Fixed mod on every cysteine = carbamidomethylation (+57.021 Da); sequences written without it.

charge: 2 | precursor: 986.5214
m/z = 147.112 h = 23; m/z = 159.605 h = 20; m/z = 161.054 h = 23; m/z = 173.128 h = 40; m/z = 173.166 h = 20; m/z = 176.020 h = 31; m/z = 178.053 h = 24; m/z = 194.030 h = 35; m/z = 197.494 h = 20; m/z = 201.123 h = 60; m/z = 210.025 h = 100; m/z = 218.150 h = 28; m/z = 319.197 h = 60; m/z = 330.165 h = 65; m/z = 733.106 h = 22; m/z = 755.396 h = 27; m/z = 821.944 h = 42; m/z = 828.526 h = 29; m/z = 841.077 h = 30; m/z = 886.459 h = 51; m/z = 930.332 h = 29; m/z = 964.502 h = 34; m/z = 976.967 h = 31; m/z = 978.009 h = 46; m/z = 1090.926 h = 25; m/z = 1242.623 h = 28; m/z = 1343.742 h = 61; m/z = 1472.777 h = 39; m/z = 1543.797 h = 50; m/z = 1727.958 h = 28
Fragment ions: 147.112 is y1+, 218.150 is y2+, 319.197 is y3+, 1343.742 is y13+, 1472.777 is y14+, 1543.797 is y15+, 821.944 is y16++, 886.459 is y17++, 201.123 is b2+, 330.165 is b3+, 1242.623 is b12+, 173.128 is a2+, 978.009 is prec-NH3++
Candidate peptides:
  TVEVAEGEAVRTPQSVTAK - 99%
PTMs: none
Formula: C83H142N24O31
Error: +0.5 ppm
Explained intensity: 53%
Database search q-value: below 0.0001
From protein: Protein LYRIC (MTDH, Q86UE4)
Position in protein: 132-150
Taxon: Homo sapiens
Observed mass: 1971.028 Da
Order taken from the database: T1-V2, G7-T12, P13-V16

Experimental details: Organisms in this study: Homo sapiens and Mus musculus. The protein sample was treated with trypsin for digestion. The spectra were recorded on Q Exactive.